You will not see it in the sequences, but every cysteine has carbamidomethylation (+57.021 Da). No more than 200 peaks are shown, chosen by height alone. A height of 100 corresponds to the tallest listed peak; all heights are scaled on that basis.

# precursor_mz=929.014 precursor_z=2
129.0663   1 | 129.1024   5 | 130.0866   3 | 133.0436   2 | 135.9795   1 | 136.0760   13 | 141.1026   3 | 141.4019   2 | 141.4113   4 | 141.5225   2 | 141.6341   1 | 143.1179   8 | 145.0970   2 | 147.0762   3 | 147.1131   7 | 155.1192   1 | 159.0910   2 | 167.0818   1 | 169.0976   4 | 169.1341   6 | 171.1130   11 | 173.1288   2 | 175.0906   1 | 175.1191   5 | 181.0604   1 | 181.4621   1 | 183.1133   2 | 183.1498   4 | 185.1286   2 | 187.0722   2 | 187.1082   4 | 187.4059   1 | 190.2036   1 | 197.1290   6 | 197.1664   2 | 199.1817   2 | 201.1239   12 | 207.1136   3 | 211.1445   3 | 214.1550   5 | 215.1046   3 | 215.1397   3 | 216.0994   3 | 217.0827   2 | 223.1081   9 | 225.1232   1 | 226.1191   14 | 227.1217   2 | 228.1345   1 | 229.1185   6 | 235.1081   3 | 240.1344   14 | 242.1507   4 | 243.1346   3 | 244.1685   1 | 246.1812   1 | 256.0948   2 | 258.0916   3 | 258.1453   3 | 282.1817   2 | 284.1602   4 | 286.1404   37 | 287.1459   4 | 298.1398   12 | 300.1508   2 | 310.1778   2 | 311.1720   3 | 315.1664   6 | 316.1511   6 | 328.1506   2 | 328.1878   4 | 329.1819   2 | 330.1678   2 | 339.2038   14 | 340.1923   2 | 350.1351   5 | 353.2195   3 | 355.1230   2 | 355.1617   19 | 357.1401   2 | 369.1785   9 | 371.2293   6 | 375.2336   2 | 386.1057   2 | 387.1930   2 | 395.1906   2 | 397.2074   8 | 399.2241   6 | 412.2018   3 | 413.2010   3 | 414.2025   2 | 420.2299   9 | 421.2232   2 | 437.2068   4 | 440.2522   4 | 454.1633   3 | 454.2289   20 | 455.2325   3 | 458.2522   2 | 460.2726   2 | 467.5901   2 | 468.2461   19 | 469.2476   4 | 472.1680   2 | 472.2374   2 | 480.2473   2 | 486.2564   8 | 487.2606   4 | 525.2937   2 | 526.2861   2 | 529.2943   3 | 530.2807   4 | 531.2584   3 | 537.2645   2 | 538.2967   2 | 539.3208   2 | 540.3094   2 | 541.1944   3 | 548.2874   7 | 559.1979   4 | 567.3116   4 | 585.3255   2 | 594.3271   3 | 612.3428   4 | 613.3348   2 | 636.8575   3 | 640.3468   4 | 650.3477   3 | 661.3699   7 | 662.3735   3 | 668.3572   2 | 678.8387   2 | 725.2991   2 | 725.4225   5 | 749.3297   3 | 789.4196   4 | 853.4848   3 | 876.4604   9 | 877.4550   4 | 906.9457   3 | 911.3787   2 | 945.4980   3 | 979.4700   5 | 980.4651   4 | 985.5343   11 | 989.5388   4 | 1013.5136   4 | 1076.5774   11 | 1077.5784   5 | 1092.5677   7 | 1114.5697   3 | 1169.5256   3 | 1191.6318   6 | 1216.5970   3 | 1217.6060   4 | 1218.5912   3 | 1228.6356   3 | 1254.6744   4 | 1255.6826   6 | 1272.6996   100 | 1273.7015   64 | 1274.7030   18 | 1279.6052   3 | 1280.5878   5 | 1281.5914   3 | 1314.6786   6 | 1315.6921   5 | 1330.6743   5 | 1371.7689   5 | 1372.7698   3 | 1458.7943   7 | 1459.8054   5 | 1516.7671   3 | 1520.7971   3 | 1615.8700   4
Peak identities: y1 (147.11); y3 (420.23); y4 (548.29); y5 (661.37); y7 (876.46); y8 (989.54); y9 (1076.58); y11 (1272.70); y11++ (636.86); y12 (1371.77); y13 (1458.79); b2 (171.11); b3 (286.14); b4 (399.22); b5 (486.26); b6 (585.33); y1-H2O (129.10); y1-NH3 (130.09); y4-NH3 (531.26); y9-NH3++ (530.28); y11-NH3 (1255.68); b5-H2O (468.25); b6-H2O (567.31); a2 (143.12); a3 (258.15); a4 (371.23); internal SV-H2O (169.10); internal VP-CO (169.13); internal LS-CO (173.13); internal LS-H2O (183.11); internal SV (187.11); internal VP (197.13); internal LS (201.12); internal QL-CO (214.16); internal VD (215.10); internal SQ (216.10); internal DL (229.12); internal QL (242.15); internal SVP (284.16); internal DLS-H2O (298.14); internal LSQ-H2O (311.17); internal DLS (316.15); internal VDL (328.19); internal LSQ (329.18); imm. C(cam) (133.04); b3 M+1 (287.15); b5-H2O M+1 (469.25); b5 M+1 (487.26); y5 M+1 (662.37); y9 M+1 (1077.58); y11 M+1 (1273.70); y11 M+2 (1274.70); y12 M+1 (1372.77); y13 M+1 (1459.81)
Peptide call: AVDLSVPVSLSQLQCLK (99%)
Formula: C81H141N21O26S
Explained intensity: 53%
Precursor neutral mass: 1856.013 Da
Order taken from the database: A1-V2, P7-V8, S11-Q12, C15-L16

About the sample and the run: Enzyme: trypsin. Fragmentation: HCD.